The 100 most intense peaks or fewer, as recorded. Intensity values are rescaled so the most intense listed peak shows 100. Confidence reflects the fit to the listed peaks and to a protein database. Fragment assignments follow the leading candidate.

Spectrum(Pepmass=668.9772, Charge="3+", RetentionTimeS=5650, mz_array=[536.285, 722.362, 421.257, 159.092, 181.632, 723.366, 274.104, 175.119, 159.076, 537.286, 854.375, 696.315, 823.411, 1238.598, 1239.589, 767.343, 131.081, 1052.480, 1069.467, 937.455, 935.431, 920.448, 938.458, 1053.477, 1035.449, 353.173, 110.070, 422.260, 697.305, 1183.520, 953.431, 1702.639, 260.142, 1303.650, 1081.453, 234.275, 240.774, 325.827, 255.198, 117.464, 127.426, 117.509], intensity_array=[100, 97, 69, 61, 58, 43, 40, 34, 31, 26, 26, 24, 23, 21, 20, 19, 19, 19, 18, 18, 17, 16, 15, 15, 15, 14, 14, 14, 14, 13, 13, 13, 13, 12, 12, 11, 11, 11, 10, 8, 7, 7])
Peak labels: 175.119 is y1 +R | 421.257 is y3 +FV | 536.285 is y4 +D | 722.362 is y5 +W | 823.411 is y6 +T | 937.455 is y7 +N | 1052.480 is y8 +D | 1238.598 is y10 +SV | 159.076 is b2 +TG | 274.104 is b3 +D | 696.315 is b6 +VWH | 767.343 is b7 +A | 854.375 is b8 +S | 353.173 is y5-NH3²⁺ | 1035.449 is y8-NH3 | 935.431 is b9-H2O | 131.081 is a2 | 110.070 is imm(H) | 159.092 is imm(W) | 422.260 is y3+i | 537.286 is y4+i | 723.366 is y5+i | 938.458 is y7+i | 1053.477 is y8+i
Best hit: TGDVWHASVDNTWDFVR (prob. 0.99)
PTMs: none
Precursor error: -1.4 ppm
Intensity explained: 74%

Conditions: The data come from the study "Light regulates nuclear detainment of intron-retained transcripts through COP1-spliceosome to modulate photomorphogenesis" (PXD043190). Derived from Arabidopsis thaliana. The sample: genotype: DCS3 overexpression (HA tag); treatment: immunoprecipitation bait DCS3 (HA tag). Digestion of the proteins employed trypsin. Acquisition details: instrument Orbitrap Fusion, fragmentation HCD.